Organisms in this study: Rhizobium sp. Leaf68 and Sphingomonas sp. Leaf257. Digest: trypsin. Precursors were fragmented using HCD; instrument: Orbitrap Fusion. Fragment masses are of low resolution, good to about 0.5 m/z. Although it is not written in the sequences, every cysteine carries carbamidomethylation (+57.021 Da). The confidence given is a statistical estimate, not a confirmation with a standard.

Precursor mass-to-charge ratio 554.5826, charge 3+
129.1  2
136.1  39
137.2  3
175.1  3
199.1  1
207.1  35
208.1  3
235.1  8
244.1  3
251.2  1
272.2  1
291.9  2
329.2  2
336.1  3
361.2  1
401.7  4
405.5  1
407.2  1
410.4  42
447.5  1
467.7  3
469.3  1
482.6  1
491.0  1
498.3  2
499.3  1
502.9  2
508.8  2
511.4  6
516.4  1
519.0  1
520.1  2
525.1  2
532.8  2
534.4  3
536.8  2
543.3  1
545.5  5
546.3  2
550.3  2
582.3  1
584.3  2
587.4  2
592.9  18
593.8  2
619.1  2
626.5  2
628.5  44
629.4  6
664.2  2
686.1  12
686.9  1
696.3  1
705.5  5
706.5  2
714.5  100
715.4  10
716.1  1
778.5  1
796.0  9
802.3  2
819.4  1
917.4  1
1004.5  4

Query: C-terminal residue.
The residue is arginine (R).

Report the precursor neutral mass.
1660.726 Da, calculated as (m/z − 1.00728) × 3.

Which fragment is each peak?
y1 175.1, y7++ 410.4, y8++ 467.7, y9++ 511.4, y10++ 592.9, y11++ 628.5, y12++ 686.1, y13++ 714.5, y14++ 796.0, b2 235.1, y9-NH3 1004.5, y13-H2O++ 705.5, a2 207.1, imm. Y 136.1

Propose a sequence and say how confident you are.
AYGDAYSDGYNRGPR [0.99]

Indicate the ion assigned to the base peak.
m/z 714.5 corresponds to y13++, i.e. the last 13 residues (GDAYSDGYNRGPR), charge 2+.